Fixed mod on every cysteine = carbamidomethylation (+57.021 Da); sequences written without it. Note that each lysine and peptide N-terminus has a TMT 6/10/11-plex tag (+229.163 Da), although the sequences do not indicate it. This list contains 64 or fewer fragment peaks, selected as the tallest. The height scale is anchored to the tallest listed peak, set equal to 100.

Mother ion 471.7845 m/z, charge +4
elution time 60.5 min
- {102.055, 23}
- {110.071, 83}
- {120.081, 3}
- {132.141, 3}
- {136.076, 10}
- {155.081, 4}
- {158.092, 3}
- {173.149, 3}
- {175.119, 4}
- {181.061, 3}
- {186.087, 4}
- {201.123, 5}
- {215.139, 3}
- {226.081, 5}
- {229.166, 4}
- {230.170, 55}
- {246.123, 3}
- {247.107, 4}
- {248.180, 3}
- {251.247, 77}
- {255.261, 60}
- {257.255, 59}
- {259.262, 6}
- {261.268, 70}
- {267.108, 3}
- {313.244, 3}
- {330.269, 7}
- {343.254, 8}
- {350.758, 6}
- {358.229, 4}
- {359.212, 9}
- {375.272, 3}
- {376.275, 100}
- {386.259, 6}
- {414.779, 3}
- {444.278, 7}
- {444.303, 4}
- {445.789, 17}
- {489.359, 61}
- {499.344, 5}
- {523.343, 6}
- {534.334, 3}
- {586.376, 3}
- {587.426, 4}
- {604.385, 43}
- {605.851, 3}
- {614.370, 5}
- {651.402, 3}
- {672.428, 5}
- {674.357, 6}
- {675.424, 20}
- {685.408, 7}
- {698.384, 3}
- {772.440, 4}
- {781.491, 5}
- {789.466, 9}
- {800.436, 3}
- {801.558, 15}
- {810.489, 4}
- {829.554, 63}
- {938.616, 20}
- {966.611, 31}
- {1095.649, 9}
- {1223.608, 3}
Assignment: KLEHENADLK [99%]
Molecular formula: C75[13C]12H145N18[15N]3O24
Mass error: +0.2 ppm
Share of listed intensity explained: 55%
Bonds covered: 9 of 9
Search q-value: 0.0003
Protein match: Centrosomal protein CEP135 (MGAL_10B079780, A0A8B6DNA3)
Position in protein: 113-122
Taxon: Mytilus galloprovincialis
Neutral mass: 1883.109 Da
Stretches of unproven order: none
Peak annotations:
ion	m/z
y1 +K	376.275
y2 +L	489.359
y3 +D	604.385
y4 +A	675.424
y5 +N	789.466
b1 +K	587.426
b2^2+ +L	350.758
b3 +E	829.554
b4 +H	966.611
b5 +E	1095.649
b8^2+ +NAD	698.384
y3-18	586.376
y5-17	772.440
a3	801.558
a4	938.616
int(NA-28)	158.092
int(NA)	186.087
int(EH)	267.108
imm. E	102.055
imm. H	110.071
intact tag	230.170

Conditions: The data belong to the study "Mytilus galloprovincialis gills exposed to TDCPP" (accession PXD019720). The analysed material came from Mytilus galloprovincialis. Recorded for this sample: run type: fraction series; material: gills; mixed conditions: control, solvent control (acetone) and TDCPP 10 µg/L at 7 and 28 days; extract: high pH reversed-phase peptide fraction; fraction: fraction 4. The digest was prepared with trypsin. Spectrometer: LTQ Orbitrap Elite.